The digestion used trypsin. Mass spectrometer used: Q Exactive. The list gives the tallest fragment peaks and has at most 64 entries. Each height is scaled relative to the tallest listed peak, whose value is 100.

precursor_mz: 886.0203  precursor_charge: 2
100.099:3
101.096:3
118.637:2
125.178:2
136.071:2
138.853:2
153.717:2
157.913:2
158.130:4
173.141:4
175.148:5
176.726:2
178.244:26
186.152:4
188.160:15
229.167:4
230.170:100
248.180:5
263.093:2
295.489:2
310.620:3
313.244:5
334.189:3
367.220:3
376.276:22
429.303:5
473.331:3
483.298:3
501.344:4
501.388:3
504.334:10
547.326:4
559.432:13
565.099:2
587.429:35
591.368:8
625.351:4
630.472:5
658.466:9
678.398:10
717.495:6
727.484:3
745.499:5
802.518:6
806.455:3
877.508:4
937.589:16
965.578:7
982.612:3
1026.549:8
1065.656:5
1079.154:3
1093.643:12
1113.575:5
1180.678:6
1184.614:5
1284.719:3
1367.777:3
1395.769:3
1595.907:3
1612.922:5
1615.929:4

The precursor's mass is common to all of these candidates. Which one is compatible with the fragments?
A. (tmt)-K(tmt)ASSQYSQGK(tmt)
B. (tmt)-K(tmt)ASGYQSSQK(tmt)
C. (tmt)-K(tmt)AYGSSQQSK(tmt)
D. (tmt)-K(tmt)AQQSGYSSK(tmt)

(B)
Series b and y, matched ions: 8 for A, 18 for B, 11 for C and 6 for D.

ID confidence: very high
Annotation: cleaved tag 230.170, y1 376.276, b5(2+) 483.298, y2 504.334, b6(2+) 547.326, a1 559.432, b1 587.429, y3 591.368, b8-H2O(2+) 625.351, a2 630.472, b2 658.466, y4 678.398, a3 717.495, b3-H2O 727.484, b3 745.499, b4 802.518, y5 806.455, precursor-NH3(2+) 877.508, a5 937.589, b5 965.578, y7 1026.549, b6 1093.643, y8 1113.575, b7 1180.678, y9 1184.614, a9 1367.777, b9 1395.769